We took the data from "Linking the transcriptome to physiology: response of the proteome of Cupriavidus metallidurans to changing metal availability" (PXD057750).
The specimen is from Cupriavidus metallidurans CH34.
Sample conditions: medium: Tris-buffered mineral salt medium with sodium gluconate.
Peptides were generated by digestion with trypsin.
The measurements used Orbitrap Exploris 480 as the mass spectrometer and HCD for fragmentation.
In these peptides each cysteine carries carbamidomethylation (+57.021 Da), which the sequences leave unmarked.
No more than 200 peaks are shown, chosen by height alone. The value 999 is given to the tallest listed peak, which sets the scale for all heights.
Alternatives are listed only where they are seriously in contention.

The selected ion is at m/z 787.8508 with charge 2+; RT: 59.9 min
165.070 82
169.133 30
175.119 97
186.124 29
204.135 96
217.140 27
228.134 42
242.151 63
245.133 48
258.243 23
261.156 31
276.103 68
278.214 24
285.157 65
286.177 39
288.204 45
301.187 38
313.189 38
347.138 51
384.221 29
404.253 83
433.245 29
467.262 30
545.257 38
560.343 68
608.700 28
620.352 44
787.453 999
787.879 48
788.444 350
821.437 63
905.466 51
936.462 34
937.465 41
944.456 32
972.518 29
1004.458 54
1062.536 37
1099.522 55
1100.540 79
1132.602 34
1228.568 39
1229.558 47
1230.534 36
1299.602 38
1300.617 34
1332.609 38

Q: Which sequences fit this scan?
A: M[Oxidation]QAEYDSNNIFAR
Estimated confidence: 99%

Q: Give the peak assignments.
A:
ion	m/z
y1 +R	175.119
y5	620.352
y7 +SN	821.437
y8 +D	936.462
y9 +Y	1099.522
y10 +E	1228.568
y11 +A	1299.602
b2 +M[Oxidation]Q	276.103
b3 +A	347.138

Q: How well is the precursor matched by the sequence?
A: The theoretical m/z is 787.8488, which gives an error of +2.5 ppm.